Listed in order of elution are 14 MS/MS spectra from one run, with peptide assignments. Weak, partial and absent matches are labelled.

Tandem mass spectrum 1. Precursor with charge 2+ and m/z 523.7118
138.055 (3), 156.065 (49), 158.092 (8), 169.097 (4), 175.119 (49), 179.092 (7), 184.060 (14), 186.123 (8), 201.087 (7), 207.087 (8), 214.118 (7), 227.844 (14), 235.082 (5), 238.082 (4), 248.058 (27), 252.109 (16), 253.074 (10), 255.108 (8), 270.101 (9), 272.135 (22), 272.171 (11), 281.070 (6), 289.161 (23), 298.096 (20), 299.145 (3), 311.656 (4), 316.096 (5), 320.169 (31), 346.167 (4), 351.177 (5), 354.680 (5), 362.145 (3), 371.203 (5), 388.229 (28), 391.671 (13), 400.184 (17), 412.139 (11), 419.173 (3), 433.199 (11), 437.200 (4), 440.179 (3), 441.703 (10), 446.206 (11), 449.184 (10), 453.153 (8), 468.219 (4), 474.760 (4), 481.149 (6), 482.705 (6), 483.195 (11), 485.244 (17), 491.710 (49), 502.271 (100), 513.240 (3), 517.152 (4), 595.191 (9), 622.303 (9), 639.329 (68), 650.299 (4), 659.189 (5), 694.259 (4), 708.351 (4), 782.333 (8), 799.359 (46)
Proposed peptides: no peptide assigned

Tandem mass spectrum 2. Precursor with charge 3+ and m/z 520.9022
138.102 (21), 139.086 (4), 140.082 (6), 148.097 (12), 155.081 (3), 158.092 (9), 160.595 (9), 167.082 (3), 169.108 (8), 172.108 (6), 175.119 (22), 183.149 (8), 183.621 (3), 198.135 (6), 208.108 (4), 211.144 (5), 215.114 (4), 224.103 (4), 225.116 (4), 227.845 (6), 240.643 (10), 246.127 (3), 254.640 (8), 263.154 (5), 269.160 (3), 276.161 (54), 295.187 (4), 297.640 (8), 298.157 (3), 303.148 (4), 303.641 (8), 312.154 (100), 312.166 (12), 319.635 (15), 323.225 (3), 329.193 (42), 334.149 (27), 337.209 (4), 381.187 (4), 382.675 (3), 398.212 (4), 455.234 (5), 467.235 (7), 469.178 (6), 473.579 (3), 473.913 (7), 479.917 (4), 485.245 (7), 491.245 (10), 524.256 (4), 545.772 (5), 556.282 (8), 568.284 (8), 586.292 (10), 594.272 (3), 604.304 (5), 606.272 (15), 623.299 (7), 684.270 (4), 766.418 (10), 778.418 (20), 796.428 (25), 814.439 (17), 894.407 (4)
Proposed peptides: no confident match

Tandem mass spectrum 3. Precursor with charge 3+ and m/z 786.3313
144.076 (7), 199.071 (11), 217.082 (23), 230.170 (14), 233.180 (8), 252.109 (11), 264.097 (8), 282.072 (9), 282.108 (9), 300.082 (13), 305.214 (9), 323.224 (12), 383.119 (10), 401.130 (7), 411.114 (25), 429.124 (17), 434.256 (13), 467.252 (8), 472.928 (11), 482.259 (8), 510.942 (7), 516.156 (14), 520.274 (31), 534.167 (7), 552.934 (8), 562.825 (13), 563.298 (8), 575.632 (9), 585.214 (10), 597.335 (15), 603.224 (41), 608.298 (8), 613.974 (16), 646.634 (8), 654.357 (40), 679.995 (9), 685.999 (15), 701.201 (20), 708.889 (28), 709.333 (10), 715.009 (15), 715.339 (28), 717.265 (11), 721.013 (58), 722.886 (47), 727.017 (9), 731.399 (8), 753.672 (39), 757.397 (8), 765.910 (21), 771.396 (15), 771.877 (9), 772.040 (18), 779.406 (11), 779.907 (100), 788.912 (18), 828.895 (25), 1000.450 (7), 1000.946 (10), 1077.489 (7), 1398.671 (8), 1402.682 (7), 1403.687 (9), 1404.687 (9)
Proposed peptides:
1. [+304.2071]-EEK[+304.2071]ES[+79.9663]NHNPSDS[+79.9663]ES	0.65
2. [+304.2071]-EEK[+304.2071]ES[+79.9663]NHNPS[+79.9663]DSES	0.30
These differ only in where the modification sits.
Ion assignments, taking the likeliest candidate: 217.08: y2-H2O; 305.21: cleaved tag; 434.26: b1; 562.83: b4(2+); 563.30: b2; 597.34: b5-H3PO4(2+); 603.22: y6-H3PO4; 654.36: b6-H3PO4(2+); 701.20: y6; 717.27: y7-H3PO4; 722.89: b7-H3PO4(2+); 753.67: parent-H3PO4(3+); 771.88: b7(2+); 779.91: b8-H3PO4(2+); 828.90: b8(2+); 1077.49: b13-H3PO4(2+)

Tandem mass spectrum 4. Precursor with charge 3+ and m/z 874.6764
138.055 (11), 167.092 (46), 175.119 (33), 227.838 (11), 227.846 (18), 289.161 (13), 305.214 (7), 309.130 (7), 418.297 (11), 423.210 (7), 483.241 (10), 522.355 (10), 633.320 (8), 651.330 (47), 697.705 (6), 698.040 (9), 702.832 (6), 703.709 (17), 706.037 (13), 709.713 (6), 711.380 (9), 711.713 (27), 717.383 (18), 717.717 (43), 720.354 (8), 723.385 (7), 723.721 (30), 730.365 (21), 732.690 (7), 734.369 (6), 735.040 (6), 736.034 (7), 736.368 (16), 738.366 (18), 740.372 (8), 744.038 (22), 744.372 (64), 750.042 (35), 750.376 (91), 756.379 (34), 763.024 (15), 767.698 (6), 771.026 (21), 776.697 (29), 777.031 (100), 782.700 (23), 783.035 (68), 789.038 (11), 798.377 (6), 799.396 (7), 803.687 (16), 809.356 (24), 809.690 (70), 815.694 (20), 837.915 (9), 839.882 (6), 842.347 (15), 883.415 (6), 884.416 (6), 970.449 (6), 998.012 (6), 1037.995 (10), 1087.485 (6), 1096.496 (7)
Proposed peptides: unassigned

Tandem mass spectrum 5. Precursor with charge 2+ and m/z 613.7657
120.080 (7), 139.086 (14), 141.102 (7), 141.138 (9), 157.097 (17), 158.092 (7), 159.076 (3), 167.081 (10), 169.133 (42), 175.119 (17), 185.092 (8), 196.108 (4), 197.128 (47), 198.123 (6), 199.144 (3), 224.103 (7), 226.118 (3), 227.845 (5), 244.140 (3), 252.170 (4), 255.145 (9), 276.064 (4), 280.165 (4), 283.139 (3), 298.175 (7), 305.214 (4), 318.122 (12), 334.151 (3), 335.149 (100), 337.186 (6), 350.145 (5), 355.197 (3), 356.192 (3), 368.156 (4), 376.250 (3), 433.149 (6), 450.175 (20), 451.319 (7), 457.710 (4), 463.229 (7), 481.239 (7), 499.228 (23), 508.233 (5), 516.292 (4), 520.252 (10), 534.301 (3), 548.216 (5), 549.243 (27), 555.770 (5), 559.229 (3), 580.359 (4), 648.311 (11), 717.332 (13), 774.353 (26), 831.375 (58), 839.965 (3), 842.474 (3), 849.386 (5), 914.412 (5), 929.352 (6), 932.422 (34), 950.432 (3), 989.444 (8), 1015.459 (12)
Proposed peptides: unassigned

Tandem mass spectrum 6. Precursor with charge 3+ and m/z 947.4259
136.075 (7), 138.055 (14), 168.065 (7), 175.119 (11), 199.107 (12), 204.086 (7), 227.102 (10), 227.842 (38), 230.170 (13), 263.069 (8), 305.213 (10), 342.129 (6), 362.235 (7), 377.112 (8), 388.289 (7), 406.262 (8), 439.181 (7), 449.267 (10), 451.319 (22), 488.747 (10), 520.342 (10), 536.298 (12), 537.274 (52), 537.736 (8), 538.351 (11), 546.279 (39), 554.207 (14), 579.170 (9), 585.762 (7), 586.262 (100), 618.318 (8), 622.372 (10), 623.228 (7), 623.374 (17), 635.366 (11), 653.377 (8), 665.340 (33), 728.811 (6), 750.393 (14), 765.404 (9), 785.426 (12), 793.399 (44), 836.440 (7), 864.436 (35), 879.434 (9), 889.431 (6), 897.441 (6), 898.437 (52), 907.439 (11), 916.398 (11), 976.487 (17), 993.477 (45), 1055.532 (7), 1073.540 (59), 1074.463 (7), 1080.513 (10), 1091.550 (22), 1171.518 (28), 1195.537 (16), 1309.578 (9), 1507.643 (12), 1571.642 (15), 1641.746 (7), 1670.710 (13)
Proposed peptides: no peptide assigned

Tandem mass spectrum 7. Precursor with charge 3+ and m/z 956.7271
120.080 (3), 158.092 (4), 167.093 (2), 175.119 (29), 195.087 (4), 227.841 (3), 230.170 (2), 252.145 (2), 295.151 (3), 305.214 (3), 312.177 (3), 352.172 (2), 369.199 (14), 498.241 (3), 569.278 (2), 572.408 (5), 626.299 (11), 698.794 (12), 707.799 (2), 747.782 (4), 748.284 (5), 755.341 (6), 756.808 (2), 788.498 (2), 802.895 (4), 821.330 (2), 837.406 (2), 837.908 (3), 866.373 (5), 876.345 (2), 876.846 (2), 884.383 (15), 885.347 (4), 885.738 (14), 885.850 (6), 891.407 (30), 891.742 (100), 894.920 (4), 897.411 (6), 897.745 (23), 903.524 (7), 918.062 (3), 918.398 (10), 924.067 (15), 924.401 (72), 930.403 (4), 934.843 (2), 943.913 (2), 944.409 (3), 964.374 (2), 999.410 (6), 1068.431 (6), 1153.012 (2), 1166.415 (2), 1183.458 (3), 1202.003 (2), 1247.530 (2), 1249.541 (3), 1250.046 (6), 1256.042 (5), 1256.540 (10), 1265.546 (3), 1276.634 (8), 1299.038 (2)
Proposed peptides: unknown

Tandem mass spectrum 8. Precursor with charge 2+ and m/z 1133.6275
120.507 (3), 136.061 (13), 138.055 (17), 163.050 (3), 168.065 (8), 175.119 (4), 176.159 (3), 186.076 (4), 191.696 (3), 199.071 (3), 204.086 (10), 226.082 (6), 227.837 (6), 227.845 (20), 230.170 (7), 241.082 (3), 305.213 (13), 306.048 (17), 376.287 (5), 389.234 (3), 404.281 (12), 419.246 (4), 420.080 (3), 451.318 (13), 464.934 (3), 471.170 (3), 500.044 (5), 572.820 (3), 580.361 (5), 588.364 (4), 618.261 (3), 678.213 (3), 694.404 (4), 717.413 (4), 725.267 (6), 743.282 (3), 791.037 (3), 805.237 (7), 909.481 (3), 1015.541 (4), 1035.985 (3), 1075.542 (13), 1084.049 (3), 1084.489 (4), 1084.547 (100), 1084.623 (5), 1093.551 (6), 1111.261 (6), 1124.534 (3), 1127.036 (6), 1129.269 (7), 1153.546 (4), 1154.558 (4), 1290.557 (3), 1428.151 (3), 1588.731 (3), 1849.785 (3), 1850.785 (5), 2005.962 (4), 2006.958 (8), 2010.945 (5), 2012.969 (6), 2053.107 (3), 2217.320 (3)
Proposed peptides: no peptide assigned

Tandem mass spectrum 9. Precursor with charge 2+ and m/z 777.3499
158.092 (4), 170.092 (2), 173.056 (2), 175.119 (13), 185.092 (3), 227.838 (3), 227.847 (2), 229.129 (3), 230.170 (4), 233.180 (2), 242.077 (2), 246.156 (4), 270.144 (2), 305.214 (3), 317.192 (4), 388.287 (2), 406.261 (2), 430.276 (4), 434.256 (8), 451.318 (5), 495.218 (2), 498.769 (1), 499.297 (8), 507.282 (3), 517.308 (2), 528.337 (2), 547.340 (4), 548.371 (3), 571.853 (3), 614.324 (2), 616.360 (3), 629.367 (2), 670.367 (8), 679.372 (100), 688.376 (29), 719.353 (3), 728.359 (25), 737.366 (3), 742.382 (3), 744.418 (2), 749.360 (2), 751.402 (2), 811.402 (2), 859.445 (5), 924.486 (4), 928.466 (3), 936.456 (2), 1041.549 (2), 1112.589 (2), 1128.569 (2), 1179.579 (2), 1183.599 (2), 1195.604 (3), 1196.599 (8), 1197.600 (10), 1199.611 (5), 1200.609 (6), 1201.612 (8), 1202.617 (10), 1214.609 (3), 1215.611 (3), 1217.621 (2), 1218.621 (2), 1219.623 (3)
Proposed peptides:
1. [+304.2071]-EIS[+79.9663]QDS[+79.9663]LAAR	0.99
Modified residues: a TMTpro tag on the N-terminus, phosphorylation on S3 and phosphorylation on S6
Calculated monoisotopic mass: 1552.6860 Da
Mass error: -0.5 ppm
Matched intensity: 26%
Stretches of unproven order: S3-S6
Ion assignments: 158.09: y1-NH3; 175.12: y1; 229.13: y2-NH3; 246.16: y2; 305.21: cleaved tag; 317.19: y3; 406.26: a1; 430.28: y4; 434.26: b1; 499.30: y5-H3PO4; 547.34: b2; 614.32: y6-H3PO4; 616.36: b3-H3PO4; 728.36: parent-H3PO4(2+); 742.38: y7-H3PO4; 744.42: b4-H3PO4; 859.45: b5-H3PO4

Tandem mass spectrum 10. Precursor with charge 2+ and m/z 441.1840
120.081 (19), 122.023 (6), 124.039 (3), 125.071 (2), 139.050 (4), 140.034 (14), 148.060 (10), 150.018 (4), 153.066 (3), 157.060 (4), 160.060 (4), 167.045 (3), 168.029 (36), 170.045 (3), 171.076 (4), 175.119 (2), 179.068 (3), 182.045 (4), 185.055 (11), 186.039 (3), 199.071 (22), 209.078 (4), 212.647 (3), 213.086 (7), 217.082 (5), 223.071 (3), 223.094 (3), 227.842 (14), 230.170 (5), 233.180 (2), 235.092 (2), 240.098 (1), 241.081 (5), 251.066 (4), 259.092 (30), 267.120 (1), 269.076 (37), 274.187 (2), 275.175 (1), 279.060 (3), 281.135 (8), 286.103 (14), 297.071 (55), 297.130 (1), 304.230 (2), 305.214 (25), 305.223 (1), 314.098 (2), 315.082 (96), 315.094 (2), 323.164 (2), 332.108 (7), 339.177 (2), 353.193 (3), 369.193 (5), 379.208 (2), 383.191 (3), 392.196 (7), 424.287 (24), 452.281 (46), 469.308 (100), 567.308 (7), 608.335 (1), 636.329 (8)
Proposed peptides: unknown

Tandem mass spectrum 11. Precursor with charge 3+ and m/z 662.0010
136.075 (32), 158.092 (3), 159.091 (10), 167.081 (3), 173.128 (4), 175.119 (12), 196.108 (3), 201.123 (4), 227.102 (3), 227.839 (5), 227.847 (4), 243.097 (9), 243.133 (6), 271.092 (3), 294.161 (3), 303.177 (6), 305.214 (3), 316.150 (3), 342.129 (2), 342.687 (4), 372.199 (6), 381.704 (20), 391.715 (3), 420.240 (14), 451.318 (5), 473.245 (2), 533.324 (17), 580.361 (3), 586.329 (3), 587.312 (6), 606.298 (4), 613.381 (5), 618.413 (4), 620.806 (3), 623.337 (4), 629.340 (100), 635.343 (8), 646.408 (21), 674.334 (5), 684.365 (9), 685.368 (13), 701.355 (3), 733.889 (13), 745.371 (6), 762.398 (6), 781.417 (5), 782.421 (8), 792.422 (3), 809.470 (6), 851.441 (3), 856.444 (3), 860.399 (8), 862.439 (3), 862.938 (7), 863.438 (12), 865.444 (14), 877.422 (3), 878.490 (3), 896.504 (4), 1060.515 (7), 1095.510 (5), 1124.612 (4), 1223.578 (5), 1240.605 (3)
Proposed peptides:
1. [+304.2071]-DLLYSIDAYRS[+79.9663]QR	0.99
Modified residues: a TMTpro tag on the N-terminus and phosphorylation on S11
Calculated monoisotopic mass: 1982.9787 Da
Mass error: +1.2 ppm
Matched intensity: 59%
Stretches of unproven order: I6-D7, A8-S11
Ion assignments: 136.08: imm. Y; 158.09: y1-NH3; 173.13: internal SI-CO; 175.12: y1; 201.12: internal SI; 303.18: y2; 305.21: cleaved tag; 316.15: internal SID; 372.20: y3-H3PO4; 381.70: y6-H3PO4(2+); 420.24: b1; 533.32: b2; 618.41: a3; 620.81: y10-H3PO4(2+); 629.34: parent-H3PO4(3+); 646.41: b3; 733.89: y12-H3PO4(2+); 762.40: y6-H3PO4; 792.42: b11-H3PO4(2+); 809.47: b4; 856.44: b12-H3PO4(2+); 877.42: y7-H3PO4; 878.49: b5-H2O; 896.50: b5; 1124.61: b7; 1240.61: y10-H3PO4

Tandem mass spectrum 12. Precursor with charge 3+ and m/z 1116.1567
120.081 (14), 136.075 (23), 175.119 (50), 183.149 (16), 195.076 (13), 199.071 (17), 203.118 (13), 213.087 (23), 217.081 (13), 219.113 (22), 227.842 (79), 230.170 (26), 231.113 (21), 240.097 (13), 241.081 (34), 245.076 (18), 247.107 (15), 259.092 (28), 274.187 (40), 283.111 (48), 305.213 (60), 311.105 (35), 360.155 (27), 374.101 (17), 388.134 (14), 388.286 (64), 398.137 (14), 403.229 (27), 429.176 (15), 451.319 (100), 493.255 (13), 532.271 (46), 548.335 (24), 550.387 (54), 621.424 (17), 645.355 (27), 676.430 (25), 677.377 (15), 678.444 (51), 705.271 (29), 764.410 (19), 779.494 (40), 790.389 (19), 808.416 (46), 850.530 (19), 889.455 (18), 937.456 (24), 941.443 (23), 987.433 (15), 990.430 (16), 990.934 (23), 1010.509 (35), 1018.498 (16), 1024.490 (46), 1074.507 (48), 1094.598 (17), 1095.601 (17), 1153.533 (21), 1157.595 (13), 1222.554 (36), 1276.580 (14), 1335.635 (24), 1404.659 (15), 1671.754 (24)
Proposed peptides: unidentified

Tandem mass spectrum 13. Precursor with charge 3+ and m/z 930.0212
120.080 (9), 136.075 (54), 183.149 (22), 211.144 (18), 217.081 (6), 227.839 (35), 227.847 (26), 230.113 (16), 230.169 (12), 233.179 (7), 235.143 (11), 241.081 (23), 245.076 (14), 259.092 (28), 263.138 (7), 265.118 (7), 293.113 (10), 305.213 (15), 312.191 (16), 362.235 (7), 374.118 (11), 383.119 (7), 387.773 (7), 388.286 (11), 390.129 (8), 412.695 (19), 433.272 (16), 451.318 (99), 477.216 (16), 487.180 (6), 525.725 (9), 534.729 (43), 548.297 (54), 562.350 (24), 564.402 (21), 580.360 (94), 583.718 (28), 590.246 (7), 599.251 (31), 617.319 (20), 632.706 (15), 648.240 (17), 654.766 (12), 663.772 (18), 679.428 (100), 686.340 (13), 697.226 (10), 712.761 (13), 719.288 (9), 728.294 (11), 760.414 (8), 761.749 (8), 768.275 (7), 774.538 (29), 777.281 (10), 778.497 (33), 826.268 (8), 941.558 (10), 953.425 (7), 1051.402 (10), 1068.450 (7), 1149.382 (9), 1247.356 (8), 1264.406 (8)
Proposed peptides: no confident match

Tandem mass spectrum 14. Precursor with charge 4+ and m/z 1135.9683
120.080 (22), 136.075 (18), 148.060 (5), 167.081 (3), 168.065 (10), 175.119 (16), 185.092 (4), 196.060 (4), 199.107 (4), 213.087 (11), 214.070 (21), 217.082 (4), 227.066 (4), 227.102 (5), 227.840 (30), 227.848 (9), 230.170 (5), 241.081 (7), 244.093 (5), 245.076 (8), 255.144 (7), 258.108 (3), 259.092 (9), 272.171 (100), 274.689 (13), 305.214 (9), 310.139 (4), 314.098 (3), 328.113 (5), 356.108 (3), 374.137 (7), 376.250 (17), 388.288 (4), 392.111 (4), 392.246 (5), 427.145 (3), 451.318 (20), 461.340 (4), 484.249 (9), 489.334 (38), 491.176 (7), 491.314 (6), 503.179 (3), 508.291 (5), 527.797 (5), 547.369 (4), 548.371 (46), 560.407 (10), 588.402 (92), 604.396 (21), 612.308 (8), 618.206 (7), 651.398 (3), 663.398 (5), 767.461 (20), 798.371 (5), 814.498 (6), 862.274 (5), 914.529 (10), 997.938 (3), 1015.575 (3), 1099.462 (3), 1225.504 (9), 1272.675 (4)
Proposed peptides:
1. [+304.2071]-ALVPEM[+15.9949]EDEDEEDDSEDAINEFDFLGS[+79.9663]GEDGEGAPDPR	0.80
2. [+304.2071]-ALVPEM[+15.9949]EDEDEEDDS[+79.9663]EDAINEFDFLGSGEDGEGAPDPR	0.05
These differ only in where the modification sits.
Ion assignments, taking the likeliest candidate: 120.08: imm. F; 175.12: y1; 185.09: internal PD-CO; 199.11: internal PE-CO; 213.09: internal PD; 217.08: internal SE; 227.07: internal ED-H2O; 227.10: internal PE; 241.08: internal EE-H2O; 244.09: internal NE; 245.08: internal ED; 255.14: y2-NH3; 258.11: internal EGA; 259.09: internal EE; 272.17: y2; 305.21: cleaved tag; 310.14: internal PDP; 374.14: internal PEM[+15.9949]; 376.25: b1; 392.11: internal M[+15.9949]ED; 461.34: a2; 484.25: y4; 489.33: b2; 503.18: internal PEM[+15.9949]E; 560.41: a3; 588.40: b3; 612.31: y6; 618.21: internal PEM[+15.9949]ED; 798.37: y8; 814.50: b5; 1099.46: y11; 1225.50: y13-H3PO4

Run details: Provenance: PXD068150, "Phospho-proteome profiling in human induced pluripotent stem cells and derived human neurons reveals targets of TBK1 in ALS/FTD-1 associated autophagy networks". The material is from Homo sapiens. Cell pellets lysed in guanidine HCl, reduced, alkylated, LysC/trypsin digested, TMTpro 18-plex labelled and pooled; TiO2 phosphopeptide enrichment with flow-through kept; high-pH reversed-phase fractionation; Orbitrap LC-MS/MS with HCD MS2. Recorded for this sample: method: TMTpro 18-plex, Orbitrap HCD MS2. Protease for the digest: trypsin. Fragmentation type: HCD.